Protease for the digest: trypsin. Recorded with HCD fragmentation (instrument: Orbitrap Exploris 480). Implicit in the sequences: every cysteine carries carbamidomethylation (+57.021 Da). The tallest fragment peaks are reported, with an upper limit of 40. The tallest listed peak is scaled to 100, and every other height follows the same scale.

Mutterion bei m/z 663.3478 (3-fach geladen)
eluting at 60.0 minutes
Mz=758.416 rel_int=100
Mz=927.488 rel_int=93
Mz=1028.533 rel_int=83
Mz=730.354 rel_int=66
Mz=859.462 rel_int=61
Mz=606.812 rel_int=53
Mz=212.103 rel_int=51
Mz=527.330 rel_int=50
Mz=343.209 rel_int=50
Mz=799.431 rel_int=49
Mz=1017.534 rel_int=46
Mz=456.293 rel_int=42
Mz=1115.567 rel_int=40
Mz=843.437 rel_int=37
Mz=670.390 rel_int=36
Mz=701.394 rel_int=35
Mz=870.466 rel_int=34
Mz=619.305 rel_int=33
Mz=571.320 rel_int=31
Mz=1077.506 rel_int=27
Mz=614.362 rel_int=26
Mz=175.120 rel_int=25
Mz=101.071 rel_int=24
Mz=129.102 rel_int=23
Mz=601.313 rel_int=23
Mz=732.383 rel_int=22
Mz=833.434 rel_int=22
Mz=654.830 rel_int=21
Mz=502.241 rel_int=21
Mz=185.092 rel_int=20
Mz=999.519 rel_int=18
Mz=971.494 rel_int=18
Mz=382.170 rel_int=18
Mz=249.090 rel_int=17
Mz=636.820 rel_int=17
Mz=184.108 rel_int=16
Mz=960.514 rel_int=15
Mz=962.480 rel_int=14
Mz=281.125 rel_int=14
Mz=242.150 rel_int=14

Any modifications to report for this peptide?
No, none to report.

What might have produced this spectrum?
1) KCNVVELQGTTGSSPAIAR, probability 99%

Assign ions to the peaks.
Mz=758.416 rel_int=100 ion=y8
Mz=927.488 rel_int=93 ion=unknown
Mz=1028.533 rel_int=83 ion=unknown
Mz=730.354 rel_int=66 ion=b6
Mz=859.462 rel_int=61 ion=y9
Mz=606.812 rel_int=53 ion=b11-H2O^2
Mz=212.103 rel_int=51 ion=unknown
Mz=527.330 rel_int=50 ion=y5
Mz=343.209 rel_int=50 ion=unknown
Mz=799.431 rel_int=49 ion=unknown
Mz=1017.534 rel_int=46 ion=y11
Mz=456.293 rel_int=42 ion=unknown
Mz=1115.567 rel_int=40 ion=unknown
Mz=843.437 rel_int=37 ion=b7
Mz=670.390 rel_int=36 ion=unknown
Mz=701.394 rel_int=35 ion=y7
Mz=870.466 rel_int=34 ion=unknown
Mz=619.305 rel_int=33 ion=unknown
Mz=571.320 rel_int=31 ion=unknown
Mz=1077.506 rel_int=27 ion=unknown
Mz=614.362 rel_int=26 ion=y6
Mz=175.120 rel_int=25 ion=y1
Mz=101.071 rel_int=24 ion=immonium Q
Mz=129.102 rel_int=23 ion=unknown
Mz=601.313 rel_int=23 ion=b5
Mz=732.383 rel_int=22 ion=unknown
Mz=833.434 rel_int=22 ion=unknown
Mz=654.830 rel_int=21 ion=unknown
Mz=502.241 rel_int=21 ion=b4
Mz=185.092 rel_int=20 ion=internal SP
Mz=999.519 rel_int=18 ion=y11-H2O
Mz=971.494 rel_int=18 ion=b8
Mz=382.170 rel_int=18 ion=unknown
Mz=249.090 rel_int=17 ion=unknown
Mz=636.820 rel_int=17 ion=unknown
Mz=184.108 rel_int=16 ion=unknown
Mz=960.514 rel_int=15 ion=y10
Mz=962.480 rel_int=14 ion=unknown
Mz=281.125 rel_int=14 ion=unknown
Mz=242.150 rel_int=14 ion=internal LQ
Likely interfering peptide: NPSTGAEVDIPAR [z=2] - b2 212.10, y3 343.21, y4 456.29, y5 571.32, y6 670.39, y7 799.43, y8 870.47, y9 927.49, y10 1028.53, y11 1115.57